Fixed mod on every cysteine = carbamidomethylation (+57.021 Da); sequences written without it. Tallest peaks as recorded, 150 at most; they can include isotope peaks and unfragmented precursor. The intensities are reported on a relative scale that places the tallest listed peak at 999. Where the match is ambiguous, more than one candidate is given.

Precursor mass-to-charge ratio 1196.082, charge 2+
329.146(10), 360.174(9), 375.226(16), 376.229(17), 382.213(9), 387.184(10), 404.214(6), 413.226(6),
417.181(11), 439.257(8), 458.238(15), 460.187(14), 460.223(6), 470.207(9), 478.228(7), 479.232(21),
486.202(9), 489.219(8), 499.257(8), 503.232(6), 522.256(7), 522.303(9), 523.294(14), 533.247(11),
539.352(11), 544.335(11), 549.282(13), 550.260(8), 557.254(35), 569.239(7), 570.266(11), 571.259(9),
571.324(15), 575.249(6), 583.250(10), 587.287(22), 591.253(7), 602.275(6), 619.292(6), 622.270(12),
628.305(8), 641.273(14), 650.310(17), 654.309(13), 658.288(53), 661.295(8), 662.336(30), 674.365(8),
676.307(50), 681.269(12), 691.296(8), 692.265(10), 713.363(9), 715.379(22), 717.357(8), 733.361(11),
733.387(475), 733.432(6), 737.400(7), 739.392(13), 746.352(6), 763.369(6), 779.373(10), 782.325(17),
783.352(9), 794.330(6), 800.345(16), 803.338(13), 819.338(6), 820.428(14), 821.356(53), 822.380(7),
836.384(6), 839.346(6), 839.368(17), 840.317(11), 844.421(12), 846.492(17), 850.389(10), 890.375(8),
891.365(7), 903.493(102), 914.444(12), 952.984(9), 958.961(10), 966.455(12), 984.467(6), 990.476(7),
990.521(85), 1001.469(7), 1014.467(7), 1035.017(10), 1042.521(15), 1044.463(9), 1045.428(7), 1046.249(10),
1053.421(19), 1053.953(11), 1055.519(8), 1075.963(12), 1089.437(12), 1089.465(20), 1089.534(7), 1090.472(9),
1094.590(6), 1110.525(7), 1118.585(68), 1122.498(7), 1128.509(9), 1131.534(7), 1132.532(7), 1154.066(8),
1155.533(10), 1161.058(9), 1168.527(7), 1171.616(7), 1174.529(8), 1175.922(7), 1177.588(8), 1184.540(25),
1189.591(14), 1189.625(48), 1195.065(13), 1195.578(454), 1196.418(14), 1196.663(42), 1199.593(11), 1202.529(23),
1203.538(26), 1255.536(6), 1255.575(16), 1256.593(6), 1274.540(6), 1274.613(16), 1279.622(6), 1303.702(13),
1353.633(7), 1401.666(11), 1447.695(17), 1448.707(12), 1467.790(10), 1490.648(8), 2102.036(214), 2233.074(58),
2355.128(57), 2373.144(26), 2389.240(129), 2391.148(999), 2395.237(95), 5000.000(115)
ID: ASMPTSTYSYLAQSGIPNFVEK [99%]
Theoretical neutral mass: 2390.1464 Da
Explained intensity: 54%
Backbone bonds with an ion: 12 of 21
Precursor neutral mass: 2390.149 Da
Residues the ladder does not order: A1-S2, P4-S6, S9-Y10, G15-I16, P17-F19, V20-K22
Peak assignments: 375.23 is y3 | 417.18 is int(SMPT) | 458.24 is int(PNFV) | 470.21 is b5-H2O | 575.25 is b6 | 658.29 is b7-H2O | 676.31 is b7 | 715.38 is y6-H2O | 733.39 is y6 | 821.36 is b8-H2O | 839.37 is b8 | 903.49 is y8 | 990.52 is y9 | 1042.52 is y19-H2O 2+ | 1089.47 is b10 | 1090.47 is b10 13C | 1118.59 is y10 | 1171.62 is y11-H2O | 1184.54 is b11-H2O | 1189.63 is y11 | 1202.53 is b11 | 1203.54 is b11 13C | 1255.58 is b12-H2O | 2102.04 is y19 | 2233.07 is y20 | 2391.15 is parent

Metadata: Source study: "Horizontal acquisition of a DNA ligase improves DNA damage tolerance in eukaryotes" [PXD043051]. Derived from Adineta vaga. Recorded for this sample: material: whole animal soluble protein extract. Cleaved with trypsin. The peptides were measured on timsTOF Pro.